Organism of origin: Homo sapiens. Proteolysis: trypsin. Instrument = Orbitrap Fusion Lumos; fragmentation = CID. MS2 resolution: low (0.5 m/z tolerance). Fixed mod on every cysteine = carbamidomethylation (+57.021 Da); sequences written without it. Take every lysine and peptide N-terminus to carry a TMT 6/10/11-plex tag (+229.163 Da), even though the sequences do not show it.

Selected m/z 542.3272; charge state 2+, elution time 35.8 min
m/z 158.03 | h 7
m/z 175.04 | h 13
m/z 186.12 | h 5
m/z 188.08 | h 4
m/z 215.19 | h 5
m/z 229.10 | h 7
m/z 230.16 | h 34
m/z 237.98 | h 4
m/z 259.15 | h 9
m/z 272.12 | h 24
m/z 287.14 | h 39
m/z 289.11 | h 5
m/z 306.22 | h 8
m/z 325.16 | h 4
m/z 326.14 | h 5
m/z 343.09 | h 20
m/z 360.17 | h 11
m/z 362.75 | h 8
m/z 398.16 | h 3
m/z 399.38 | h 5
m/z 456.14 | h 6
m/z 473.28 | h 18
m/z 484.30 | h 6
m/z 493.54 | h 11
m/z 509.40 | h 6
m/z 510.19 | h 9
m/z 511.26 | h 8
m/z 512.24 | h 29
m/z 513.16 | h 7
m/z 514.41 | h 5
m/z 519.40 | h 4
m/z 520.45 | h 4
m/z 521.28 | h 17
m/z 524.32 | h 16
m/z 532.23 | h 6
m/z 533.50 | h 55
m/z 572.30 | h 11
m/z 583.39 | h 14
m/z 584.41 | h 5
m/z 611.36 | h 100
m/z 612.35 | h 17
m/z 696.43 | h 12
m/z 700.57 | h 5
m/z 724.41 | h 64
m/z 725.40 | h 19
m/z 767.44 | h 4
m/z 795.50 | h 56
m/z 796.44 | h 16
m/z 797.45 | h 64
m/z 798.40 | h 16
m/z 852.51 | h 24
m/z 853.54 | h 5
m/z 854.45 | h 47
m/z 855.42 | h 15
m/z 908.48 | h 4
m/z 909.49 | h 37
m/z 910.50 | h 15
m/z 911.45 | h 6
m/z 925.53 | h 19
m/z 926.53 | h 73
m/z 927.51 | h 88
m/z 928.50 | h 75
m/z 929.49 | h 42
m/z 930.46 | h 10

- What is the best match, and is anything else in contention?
  GPQVIAGGR
Estimated confidence: 0.99
Other possibilities: none in contention

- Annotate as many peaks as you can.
    175.04 y1
  289.11 y3
  360.17 y4
  473.28 y5
  572.30 y6
  797.45 y8
  399.38 y8(2+)
  287.14 b1
  512.24 b3
  611.36 b4
  724.41 b5
  795.50 b6
  852.51 b7
  909.49 b8
  158.03 y1-NH3
  215.19 y2-NH3
  272.12 y3-NH3
  343.09 y4-NH3
  259.15 a1
  484.30 a3
  583.39 a4
  696.43 a5
  767.44 a6
  533.50 precursor-H2O(2+)
  513.16 b3 M+1
  612.35 b4 M+1
  725.40 b5 M+1
  796.44 b6 M+1
  798.40 y8 M+1
  853.54 b7 M+1
  910.50 b8 M+1

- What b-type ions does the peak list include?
  b1, b3, b4, b5, b6, b7 and b8.

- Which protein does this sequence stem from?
  Testis-specific Y-encoded-like protein 5 (TSPYL5, Q86VY4), residues 159 to 167.

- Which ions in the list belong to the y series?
  y1, y3, y4, y5, y6 and y8.